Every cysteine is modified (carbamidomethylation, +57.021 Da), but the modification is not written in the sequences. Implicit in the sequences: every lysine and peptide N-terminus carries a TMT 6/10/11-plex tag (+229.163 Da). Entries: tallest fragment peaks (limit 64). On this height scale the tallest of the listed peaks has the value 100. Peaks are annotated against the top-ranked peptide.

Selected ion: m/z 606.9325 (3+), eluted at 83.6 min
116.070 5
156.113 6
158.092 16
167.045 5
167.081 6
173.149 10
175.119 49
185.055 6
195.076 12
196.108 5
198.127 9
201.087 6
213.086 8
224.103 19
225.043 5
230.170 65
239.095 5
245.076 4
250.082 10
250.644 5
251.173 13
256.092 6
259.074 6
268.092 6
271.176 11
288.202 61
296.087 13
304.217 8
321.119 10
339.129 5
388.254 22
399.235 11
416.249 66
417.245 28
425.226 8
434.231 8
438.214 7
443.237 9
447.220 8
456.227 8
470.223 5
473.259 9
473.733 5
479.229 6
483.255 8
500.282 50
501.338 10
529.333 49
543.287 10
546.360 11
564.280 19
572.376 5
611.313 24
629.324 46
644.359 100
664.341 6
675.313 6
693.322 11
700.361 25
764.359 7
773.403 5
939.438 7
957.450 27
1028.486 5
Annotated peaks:
175.119	y1 +R
288.202	y2 +L
417.245	y3 +E
564.280	y4 +M(+15.99)
693.322	y5 +E
764.359	y6 +A
416.249	b1 +W
529.333	b2 +L
644.359	b3 +D
773.403	b4 +E
158.092	y1-NH3
271.176	y2-NH3
399.235	y3-H2O
500.282	y4-CH4SO
629.324	y5-CH4SO
675.313	y5-H2O
700.361	y6-CH4SO
957.450	b6-H3PO4
1028.486	b7-H3PO4
388.254	a1
501.338	a2
201.087	internal AE
245.076	internal DE
230.170	intact tag
Suggested sequence: WLDES(+79.97)DAEM(+15.99)ELR - secure, 99%
Elemental formula: C71[13C]4H117N17[15N]O30PS; Theoretical neutral mass: 1817.7746 Da; Mass error: +0.6 ppm; Explained intensity: 68%; Bonds covered: 10 of 11

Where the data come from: The sample analysed here came from Homo sapiens. Sample conditions: strain: KKU-055; material: biliary tract cancer cells; extract: IMAC phosphopeptide enrichment. Cleaved with trypsin. The instrument used was Q Exactive.